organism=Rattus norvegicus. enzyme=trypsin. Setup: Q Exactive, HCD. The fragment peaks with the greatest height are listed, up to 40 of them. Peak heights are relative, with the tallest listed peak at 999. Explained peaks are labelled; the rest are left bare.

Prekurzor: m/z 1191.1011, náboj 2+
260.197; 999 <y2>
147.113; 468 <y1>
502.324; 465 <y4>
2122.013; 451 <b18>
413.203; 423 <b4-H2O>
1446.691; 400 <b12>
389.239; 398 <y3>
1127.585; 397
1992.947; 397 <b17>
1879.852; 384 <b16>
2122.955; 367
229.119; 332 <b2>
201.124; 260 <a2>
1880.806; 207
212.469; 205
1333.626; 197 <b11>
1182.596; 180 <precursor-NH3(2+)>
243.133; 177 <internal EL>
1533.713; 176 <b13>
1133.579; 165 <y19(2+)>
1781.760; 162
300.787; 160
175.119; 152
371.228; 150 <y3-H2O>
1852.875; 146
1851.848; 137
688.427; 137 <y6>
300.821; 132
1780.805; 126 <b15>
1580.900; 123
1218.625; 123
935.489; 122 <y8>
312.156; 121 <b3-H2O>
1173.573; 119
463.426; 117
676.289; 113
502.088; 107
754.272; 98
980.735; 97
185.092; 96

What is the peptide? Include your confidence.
{"DLTTPYIRDEELSC[Carbamidomethyl]SVLELK": "99%"}

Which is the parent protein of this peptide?
Serine protease inhibitor A3K (Serpina3k, P05545), residues 244 to 263.